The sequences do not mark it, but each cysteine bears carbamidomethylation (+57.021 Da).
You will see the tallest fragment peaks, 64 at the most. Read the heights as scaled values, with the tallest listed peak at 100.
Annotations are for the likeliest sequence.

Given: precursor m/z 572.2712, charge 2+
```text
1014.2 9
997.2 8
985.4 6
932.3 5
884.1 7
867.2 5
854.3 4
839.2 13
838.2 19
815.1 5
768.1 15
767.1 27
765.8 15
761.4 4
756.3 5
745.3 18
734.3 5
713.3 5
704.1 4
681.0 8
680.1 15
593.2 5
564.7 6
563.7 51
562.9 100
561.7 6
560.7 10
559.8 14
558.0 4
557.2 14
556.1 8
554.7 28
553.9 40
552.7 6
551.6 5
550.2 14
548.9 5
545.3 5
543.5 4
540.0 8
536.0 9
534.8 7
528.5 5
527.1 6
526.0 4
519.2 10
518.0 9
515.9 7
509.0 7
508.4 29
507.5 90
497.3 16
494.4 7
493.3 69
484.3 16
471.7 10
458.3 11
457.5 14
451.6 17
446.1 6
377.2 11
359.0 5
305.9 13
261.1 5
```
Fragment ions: 593.2 = y5, 767.1 = y7, 838.2 = y8, 985.4 = y9, 493.3 = y9++, 528.5 = y10++, 305.9 = b3, 884.1 = b9, 997.2 = b10, 359.0 = b4-H2O, 680.1 = y6 or b7-H2O, 562.9 = prec-H2O++, 768.1 = y7 isotope
Peptide: SAFASSM[+15.9949]DALK 99%
Molecular formula: C48H78N12O18S; Mass error: +0.1 ppm; Cleavages seen: 7 of 10

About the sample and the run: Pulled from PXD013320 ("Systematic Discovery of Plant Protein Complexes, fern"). The material is from Ceratopteris richardii. Recorded for this sample: run type: fraction series; material: frond extract; extract: native extract, size exclusion chromatography. The proteins underwent trypsin digestion. Run on Orbitrap Fusion. Fragment m/z values are accurate only to about 0.5.